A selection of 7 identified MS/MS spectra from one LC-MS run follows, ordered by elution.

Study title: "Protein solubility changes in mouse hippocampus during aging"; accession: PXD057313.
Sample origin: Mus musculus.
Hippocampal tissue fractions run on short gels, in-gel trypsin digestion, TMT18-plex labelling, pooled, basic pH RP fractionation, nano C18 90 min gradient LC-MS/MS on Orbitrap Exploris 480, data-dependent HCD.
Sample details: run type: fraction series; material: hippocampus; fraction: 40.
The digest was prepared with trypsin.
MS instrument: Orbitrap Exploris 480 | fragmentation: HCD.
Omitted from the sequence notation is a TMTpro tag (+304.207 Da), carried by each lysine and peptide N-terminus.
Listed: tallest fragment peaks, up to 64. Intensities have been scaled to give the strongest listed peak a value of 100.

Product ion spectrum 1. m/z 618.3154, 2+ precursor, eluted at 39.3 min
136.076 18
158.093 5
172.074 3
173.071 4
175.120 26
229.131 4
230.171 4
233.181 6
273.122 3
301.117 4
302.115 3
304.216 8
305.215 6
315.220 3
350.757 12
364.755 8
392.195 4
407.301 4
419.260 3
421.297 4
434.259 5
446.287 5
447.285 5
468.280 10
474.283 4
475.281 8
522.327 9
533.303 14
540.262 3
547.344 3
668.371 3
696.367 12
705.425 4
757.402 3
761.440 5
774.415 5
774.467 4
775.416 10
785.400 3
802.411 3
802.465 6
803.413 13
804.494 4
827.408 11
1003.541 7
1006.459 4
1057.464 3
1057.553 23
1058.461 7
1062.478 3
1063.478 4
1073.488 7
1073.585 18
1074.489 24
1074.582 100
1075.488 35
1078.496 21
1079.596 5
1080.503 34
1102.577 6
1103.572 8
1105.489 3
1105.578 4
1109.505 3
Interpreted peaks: 175.12 y1 +R, 540.26 y4 +MYA, 419.26 b1 +N, 533.30 b2 +N, 696.37 b3 +Y, 827.41 b4 +M, 158.09 y1-NH3, 229.13 y2-NH3, 392.20 y3-NH3, 668.37 a3, 136.08 immonium Y, 305.22 intact tag
Matches:
  NNYMYAR [good, 95%]
Formula: C48[13C]7H83N13[15N]2O15S
Error: +5.9 ppm
Residues whose order the peaks leave open: Y5-A6

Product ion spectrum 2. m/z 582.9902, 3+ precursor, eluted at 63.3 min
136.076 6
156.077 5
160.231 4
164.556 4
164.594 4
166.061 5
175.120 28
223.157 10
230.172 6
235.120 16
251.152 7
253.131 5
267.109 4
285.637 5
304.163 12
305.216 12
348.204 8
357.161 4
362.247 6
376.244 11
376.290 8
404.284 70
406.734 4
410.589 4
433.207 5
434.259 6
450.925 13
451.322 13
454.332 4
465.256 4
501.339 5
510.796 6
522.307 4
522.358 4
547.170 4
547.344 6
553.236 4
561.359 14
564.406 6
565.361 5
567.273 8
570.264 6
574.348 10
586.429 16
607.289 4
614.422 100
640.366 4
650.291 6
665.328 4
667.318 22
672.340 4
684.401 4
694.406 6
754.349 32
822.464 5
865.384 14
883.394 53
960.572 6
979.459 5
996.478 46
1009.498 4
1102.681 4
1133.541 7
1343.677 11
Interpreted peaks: 175.12 y1 +R, 304.16 y2 +E, 433.21 y3 +E, 570.26 y4 +H, 285.64 y4++, 667.32 y5 +P, 754.35 y6 +S, 883.39 y7 +E, 996.48 y8 +L, 1133.54 y9 +H, 567.27 y9++, 1343.68 y11 +PL, 672.34 y11++, 404.28 b1 +V, 501.34 b2 +P, 614.42 b3 +L, 376.24 b4++ +H, 553.24 y4-NH3, 650.29 y5-NH3, 865.38 y7-H2O, 979.46 y8-NH3, 376.29 a1, 586.43 a3, 223.16 internal LH-CO, 235.12 internal PH, 251.15 internal LH, 267.11 internal HE, 348.20 internal PLH, 305.22 intact tag
Matches:
  VPLHLESPHEER [firm, 99%]
Formula: C71[13C]7H124N20[15N]2O23
Error: +5.9 ppm
From protein: Diacylglycerol kinase eta (Dgkh, D3YXJ0)
Residues whose order the peaks leave open: none

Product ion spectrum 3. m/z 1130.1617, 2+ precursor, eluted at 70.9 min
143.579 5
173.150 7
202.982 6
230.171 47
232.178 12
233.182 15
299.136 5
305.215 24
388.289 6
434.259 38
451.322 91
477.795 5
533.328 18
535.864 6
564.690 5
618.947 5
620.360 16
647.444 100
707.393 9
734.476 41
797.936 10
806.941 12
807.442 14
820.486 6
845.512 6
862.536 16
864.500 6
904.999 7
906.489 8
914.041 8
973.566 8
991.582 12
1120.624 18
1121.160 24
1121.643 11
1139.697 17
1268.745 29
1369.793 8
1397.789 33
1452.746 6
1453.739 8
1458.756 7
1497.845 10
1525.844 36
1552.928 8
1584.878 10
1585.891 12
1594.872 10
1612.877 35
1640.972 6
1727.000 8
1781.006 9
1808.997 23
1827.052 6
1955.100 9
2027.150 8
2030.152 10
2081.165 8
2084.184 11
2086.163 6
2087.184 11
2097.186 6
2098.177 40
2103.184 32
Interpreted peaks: 451.32 y1 +K, 647.44 y3 +PV, 734.48 y4 +S, 862.54 y5 +Q, 991.58 y6 +E, 1120.62 y7 +E, 1552.93 y8 +K, 820.49 y9++ +S, 1727.00 y10 +S, 434.26 b1 +E, 533.33 b2 +V, 620.36 b3 +S, 707.39 b4 +S, 1139.70 b5 +K, 1268.75 b6 +E, 1397.79 b7 +E, 1525.84 b8 +Q, 1612.88 b9 +S, 806.94 b9++, 1809.00 b11 +PV, 905.00 b11++, 845.51 y5-NH3, 973.57 y6-H2O, 1594.87 b9-H2O, 797.94 b9-H2O++, 1369.79 a7, 1497.85 a8, 1584.88 a9, 1781.01 a11, 1121.16 precursor-H2O++, 1121.64 precursor-NH3++, 305.22 intact tag, 807.44 b9++ 13C, 1585.89 a9 13C
Matches:
  EVSSKEEQSPVK [firm, 99%]
Formula: C80[13C]21H170N18[15N]6O32
Error: +6.6 ppm
From protein: Microtubule-associated protein 1B (Map1b, P14873)
Residues whose order the peaks leave open: P10-V11

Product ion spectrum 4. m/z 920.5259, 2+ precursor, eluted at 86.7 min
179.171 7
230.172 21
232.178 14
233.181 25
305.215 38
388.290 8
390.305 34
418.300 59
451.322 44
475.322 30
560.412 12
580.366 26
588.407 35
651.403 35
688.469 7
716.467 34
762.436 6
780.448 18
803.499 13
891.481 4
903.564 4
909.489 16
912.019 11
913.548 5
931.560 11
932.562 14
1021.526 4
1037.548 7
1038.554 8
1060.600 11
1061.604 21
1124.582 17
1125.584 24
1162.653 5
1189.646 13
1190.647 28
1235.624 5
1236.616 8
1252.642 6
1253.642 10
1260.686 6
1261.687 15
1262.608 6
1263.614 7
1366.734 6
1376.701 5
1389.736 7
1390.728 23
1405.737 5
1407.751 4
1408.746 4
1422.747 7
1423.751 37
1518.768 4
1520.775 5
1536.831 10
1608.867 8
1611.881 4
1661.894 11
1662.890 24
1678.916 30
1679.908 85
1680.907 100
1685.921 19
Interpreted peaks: 451.32 y1 +K, 580.37 y2 +E, 651.40 y3 +A, 780.45 y4 +E, 909.49 y5 +E, 1037.55 y6 +Q, 1124.58 y7 +S, 1252.64 y8 +Q, 1422.75 y10 +GL, 418.30 b1 +I, 475.32 b2 +G, 588.41 b3 +L, 716.47 b4 +Q, 803.50 b5 +S, 931.56 b6 +Q, 1060.60 b7 +E, 1189.65 b8 +E, 1260.69 b9 +A, 1389.74 b10 +E, 762.44 y4-H2O, 891.48 y5-H2O, 1235.62 y8-NH3, 913.55 b6-H2O, 390.31 a1, 560.41 a3, 688.47 a4, 903.56 a6, 912.02 precursor-NH3++, 305.22 intact tag, 1038.55 y6 13C
Matches:
  IGLQSQEEAEK [firm, 99%]
Formula: C67[13C]14H136N16[15N]4O27
Error: +7.5 ppm
From protein: NHS-like protein 2 (Nhsl2, B1AXH1)
Residues whose order the peaks leave open: none

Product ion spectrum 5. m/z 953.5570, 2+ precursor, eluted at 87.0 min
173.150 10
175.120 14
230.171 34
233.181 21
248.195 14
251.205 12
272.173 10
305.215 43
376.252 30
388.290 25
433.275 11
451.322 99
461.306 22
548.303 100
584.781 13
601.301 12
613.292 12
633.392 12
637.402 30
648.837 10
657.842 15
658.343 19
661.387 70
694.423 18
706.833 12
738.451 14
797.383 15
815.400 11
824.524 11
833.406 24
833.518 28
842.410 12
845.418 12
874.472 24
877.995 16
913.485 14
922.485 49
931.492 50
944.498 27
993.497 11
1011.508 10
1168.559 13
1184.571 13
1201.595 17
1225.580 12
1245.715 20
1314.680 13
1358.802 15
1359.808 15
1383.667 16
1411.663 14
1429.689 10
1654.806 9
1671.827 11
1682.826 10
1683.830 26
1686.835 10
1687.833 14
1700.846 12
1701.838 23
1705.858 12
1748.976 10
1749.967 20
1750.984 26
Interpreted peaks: 175.12 y1 +R, 272.17 y2 +P, 833.52 y4 +EK, 1245.72 y8, 1358.80 y9 +L, 433.28 b1 +Q, 548.30 b2 +D, 661.39 b3 +L, 633.39 a3, 305.22 intact tag, 1359.81 y9 13C
Matches:
  QDLPSLDEKPR [firm, 98%]
Formula: C71[13C]14H142N18[15N]4O26
Error: +9.3 ppm
From protein: Heat shock 70 kDa protein 4L (Hspa4l, P48722)
Residues whose order the peaks leave open: P4-D7, E8-K9

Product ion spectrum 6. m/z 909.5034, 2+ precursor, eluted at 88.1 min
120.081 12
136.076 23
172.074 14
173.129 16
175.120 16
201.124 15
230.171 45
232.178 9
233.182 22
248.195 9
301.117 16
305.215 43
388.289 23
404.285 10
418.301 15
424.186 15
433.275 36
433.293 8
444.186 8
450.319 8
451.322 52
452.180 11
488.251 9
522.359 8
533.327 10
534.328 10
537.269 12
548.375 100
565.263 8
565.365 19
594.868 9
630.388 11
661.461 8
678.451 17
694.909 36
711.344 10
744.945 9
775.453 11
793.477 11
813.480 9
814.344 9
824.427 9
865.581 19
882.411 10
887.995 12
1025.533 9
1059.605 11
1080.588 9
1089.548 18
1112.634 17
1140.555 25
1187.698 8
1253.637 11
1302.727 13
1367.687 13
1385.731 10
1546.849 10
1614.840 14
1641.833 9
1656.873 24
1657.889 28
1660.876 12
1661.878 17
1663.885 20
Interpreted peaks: 451.32 y1 +K, 565.37 y2 +N, 678.45 y3 +I, 793.48 y4 +D, 1080.59 y7 +TAD, 1385.73 y10 +TGF, 433.28 b1 +Q, 534.33 b2 +T, 1025.53 b7, 1140.56 b8 +D, 1253.64 b9 +I, 1367.69 b10 +N, 120.08 immonium F, 305.22 intact tag
Matches:
  QTGFTADDINK [firm, 99%]
Formula: C67[13C]14H130N16[15N]4O26
Error: +5.8 ppm
From protein: Heat shock 70 kDa protein 14 (Hspa14, Q99M31)
Residues whose order the peaks leave open: G3-F4, T5-D7

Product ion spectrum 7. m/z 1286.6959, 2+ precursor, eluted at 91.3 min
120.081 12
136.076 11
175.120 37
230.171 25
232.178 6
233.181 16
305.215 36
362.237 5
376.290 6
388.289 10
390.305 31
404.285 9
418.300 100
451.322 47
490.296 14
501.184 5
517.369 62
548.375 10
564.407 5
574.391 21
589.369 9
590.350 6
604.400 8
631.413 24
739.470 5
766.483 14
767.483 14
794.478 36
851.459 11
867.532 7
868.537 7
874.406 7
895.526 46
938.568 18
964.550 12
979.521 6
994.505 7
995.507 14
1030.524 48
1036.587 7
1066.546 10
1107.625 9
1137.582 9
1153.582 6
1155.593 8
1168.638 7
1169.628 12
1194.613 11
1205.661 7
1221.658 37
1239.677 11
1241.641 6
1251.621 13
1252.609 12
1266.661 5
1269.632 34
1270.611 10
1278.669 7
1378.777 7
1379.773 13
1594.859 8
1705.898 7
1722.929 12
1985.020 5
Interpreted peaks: 175.12 y1 +R, 1168.64 y10, 1378.78 y12 +PL, 362.24 b1 +G, 490.30 b2 +Q, 589.37 b3 +V, 851.46 b5 +FD, 979.52 b6 +Q, 1066.55 b7 +S, 1194.61 b9 +GA, 120.08 immonium F, 305.22 intact tag
Matches:
  GQVFDQSGAPLPNVIVEVQDR [good, 90%]
Formula: C107[13C]7H183N29[15N]2O36
Error: +6.0 ppm
From protein: Carboxypeptidase M (Cpm, Q80V42)
Residues whose order the peaks leave open: F4-D5, G8-A9, P10-L11, P12-D20